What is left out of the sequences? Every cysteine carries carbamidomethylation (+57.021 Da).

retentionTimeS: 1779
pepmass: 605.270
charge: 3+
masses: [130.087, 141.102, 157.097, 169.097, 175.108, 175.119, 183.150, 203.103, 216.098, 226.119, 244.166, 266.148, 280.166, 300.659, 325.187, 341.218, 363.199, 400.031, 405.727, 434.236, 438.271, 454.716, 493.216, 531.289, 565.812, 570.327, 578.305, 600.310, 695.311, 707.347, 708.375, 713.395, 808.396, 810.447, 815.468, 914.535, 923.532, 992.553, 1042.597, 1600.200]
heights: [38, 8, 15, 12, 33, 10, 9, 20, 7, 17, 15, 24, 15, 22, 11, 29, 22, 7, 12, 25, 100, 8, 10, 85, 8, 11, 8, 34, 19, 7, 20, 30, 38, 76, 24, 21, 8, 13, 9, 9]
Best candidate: TTS[+79.9663]QAHSLPLS[+79.9663]PASTR
Estimated probability: 50%
Other possibilities: TTSQAHS[+79.9663]LPLS[+79.9663]PASTR (prob. 45%)
Positional isomers that this scan does not fully resolve.
Protein: Nuclear factor NF-kappa-B p105 subunit (NFKB1, P19838) | Residues: 897-912 | Species: Homo sapiens | Precursor neutral mass: 1812.788 Da
Identified fragments, taking the likeliest candidate: [(141.102, "int. PA-28"), (169.097, "int. PA"), (175.108, "a2"), (175.119, "y1"), (203.103, "b2"), (266.148, "y5^2"), (300.659, "y6-98^2"), (363.199, "y3"), (405.727, "y8-98^2"), (434.236, "y4"), (454.716, "y8^2"), (493.216, "b9-18^2"), (531.289, "y5"), (600.310, "y6-98"), (695.311, "b7-98"), (713.395, "y7-98"), (808.396, "b8-98"), (810.447, "y8-98"), (923.532, "y9-98")]

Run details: Sample organism: Homo sapiens. Sample conditions: strain: U2OS expressing HA-RelA; material: HA-RelA immunoprecipitate from cell lysate; genotype: stable HA-RelA expression; extract: TiO2 phosphopeptide enrichment; medium: DMEM with 10% fetal bovine serum. Protease for the digest: trypsin. The peptide ions were fragmented by CID; the mass spectrometer was Q Exactive HF.